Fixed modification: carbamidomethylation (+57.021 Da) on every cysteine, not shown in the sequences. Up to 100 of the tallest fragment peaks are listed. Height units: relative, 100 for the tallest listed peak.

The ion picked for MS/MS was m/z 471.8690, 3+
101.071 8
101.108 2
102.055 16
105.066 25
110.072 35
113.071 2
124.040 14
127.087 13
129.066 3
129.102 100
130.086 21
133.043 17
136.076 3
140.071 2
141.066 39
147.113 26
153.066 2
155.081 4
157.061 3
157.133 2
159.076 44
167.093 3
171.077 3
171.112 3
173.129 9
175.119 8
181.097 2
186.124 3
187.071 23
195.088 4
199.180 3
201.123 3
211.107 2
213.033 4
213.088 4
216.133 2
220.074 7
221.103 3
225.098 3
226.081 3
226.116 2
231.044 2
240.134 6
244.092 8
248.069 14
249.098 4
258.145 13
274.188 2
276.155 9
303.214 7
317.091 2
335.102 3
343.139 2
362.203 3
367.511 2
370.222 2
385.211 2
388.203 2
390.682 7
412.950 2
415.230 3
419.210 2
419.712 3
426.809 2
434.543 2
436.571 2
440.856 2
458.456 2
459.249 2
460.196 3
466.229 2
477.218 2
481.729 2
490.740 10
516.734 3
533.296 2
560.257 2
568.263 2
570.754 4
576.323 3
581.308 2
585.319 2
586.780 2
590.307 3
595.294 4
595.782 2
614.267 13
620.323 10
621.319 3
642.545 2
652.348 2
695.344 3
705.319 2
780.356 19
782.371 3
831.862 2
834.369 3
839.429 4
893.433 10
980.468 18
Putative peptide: GESCSLCSKEEK 99%
Mods: only the fixed ones | Chemical formula: C54H92N16O24S2 | Explained intensity: 51% | Cleavages seen: 9 of 11 | From protein: GLIPR1-like protein 1 (GLIPR1L1, Q6UWM5) | Species: Homo sapiens | Observed mass: 1412.585 Da | Residues the ladder does not order: G1-E2, K9-E10
Peak identities:
- imm(K), 101.108
- imm(E), 102.055
- y(1)-H2O, 129.102
- y(1)-NH3, 130.086
- imm(C(cam)), 133.043
- y(1), 147.113
- a(2), 159.076
- b(2), 187.071
- y(2)-H2O, 258.145
- y(2), 276.155
- internal-SCS-H2O, 317.091
- internal-SCS, 335.102
- y(6)++, 390.682
- y(8)-H2O++, 481.729
- y(8)++, 490.740
- y(4), 533.296
- y(9)++, 570.754
- y(10)++, 614.267
- y(5), 620.323
- y(6), 780.356
- y(7), 893.433
- y(8), 980.468

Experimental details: The sample originates from Homo sapiens. Experimental condition: material: ejaculated spermatozoa. The protease here was trypsin. The data were collected using HCD fragmentation.